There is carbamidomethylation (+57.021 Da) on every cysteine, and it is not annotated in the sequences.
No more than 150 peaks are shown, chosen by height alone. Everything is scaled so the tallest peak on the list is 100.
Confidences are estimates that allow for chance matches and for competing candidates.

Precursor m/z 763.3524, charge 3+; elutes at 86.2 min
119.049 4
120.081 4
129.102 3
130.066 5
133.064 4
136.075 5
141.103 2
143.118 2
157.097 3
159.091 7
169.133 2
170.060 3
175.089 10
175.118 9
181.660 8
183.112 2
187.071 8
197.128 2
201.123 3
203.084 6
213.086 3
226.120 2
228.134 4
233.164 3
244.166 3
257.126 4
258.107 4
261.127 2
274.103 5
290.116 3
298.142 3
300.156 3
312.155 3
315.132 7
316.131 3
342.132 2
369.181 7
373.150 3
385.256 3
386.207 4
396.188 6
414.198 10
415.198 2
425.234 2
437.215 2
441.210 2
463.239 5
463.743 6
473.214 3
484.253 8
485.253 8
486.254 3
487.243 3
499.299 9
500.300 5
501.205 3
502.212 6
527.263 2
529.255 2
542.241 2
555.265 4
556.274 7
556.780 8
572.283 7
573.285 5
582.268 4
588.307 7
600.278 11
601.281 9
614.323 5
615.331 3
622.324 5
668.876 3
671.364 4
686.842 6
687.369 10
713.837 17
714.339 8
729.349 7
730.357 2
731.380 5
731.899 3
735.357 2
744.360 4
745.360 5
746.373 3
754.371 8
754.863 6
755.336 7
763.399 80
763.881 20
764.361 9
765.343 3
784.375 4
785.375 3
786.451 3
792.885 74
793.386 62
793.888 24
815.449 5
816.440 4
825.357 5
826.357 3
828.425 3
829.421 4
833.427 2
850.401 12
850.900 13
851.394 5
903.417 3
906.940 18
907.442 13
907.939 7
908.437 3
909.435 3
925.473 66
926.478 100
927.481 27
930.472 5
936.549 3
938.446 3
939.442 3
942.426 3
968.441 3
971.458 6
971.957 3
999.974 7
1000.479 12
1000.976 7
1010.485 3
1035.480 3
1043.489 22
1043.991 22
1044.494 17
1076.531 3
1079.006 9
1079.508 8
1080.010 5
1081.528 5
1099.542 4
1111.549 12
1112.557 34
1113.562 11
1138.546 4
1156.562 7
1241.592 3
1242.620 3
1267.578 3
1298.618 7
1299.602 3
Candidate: MASGELDPDELAEDEANGLRR (0.99)
Modifications: none
Calculated mass: 2287.0387 Da
Mass error: -1.4 ppm
Explained intensity: 38%
Protein: Putative S-adenosyl-L-methionine-dependent methyltransferase Rv0731c (Rv0731c, P9WFI5)
Position in protein: 62-82
Species: Mycobacterium tuberculosis
Observed mass: 2287.035 Da
Explained peaks: 175.089 -> a(2); 175.118 -> y(1); 203.084 -> b(2); 274.103 -> SGE internal; 290.116 -> b(3); 300.156 -> GEL internal; 315.132 -> EAN internal; 316.131 -> EAN internal iso1; 342.132 -> PDE internal; 556.780 -> y(10)-H2O++; 622.324 -> y(11)++; 686.842 -> y(12)++; 735.357 -> y(13)-H2O++; 744.360 -> y(13)++; 784.375 -> y(14)-NH3++; 792.885 -> y(14)++; 793.386 -> y(14)++ iso1; 793.888 -> y(14)++ iso2; 815.449 -> y(7); 850.401 -> y(15)++; 850.900 -> y(15)++ iso1; 851.394 -> y(15)++ iso2; 906.940 -> y(16)++; 907.442 -> y(16)++ iso1; 907.939 -> y(16)++ iso2; 908.437 -> y(16)++ iso3; 930.472 -> y(8); 971.458 -> y(17)++; 971.957 -> y(17)++ iso1; 999.974 -> y(18)++; 1000.479 -> y(18)++ iso1; 1000.976 -> y(18)++ iso2; 1043.489 -> y(19)++; 1043.991 -> y(19)++ iso1; 1044.494 -> y(19)++ iso2; 1079.006 -> y(20)++; 1079.508 -> y(20)++ iso1; 1080.010 -> y(20)++ iso2; 1112.557 -> y(10)-H2O; 1113.562 -> y(10)-H2O iso1
Another precursor seems to contribute: VGAGEWPVDDNPLR [z=2] - 157.097 -> b(2); 228.134 -> b(3); 385.256 -> y(3); 414.198 -> b(5); 499.299 -> y(4); 600.278 -> b(6); 614.323 -> y(5); 729.349 -> y(6); 828.425 -> y(7); 925.473 -> y(8); 1111.549 -> y(9)

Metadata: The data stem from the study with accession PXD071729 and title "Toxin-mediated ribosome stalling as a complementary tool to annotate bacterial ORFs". Sample species: Mycobacterium tuberculosis H37Rv. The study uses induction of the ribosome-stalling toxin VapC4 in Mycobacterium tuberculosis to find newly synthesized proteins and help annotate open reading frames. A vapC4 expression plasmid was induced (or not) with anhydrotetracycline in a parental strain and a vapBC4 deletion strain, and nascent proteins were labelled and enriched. Digested with trypsin. Instrument used: Orbitrap Eclipse.